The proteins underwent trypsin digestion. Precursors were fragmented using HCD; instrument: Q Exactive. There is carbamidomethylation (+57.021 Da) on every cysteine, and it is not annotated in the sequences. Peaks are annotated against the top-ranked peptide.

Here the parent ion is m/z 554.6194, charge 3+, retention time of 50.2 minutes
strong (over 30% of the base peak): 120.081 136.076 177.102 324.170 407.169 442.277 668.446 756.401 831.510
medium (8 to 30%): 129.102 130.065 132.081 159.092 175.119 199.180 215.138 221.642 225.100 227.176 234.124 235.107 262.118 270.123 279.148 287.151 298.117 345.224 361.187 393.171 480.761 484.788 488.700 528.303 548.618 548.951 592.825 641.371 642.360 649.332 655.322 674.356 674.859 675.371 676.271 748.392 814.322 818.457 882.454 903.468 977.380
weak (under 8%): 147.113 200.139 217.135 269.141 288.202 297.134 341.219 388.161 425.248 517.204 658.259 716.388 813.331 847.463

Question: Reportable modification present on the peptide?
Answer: No modification to report.

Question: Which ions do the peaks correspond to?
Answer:
y1	175.12
y3	345.22
y4	442.28
y4++	221.64
y6	668.45
y7	831.51
y8++	484.79
y9++	528.30
y10++	592.83
y11++	674.36
y4-NH3	425.25
b2-H2O	297.13
b2-NH3	298.12
b5-H2O	676.27
b6-H2O	813.33
b6-NH3	814.32
b6-H2O++	407.17
b7-NH3	977.38
b7-H2O++	488.70
a2	287.15
parent-H2O+++	548.62
int. IL-CO	199.18
int. SH	225.10
int. IL	227.18
int. SHY	388.16
int. YESH	517.20
Y immonium	136.08
W immonium	159.09
parent-H2O+++ isotope	548.95
y11++ isotope	674.86

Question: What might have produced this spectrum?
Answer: QWYESHYILPLGR
Confidence: 0.99

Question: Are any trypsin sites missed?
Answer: None present.

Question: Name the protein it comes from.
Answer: 40S ribosomal protein S8 (PSYICH_LOCUS3576, A0A9P0GAX2), residues 111 to 123.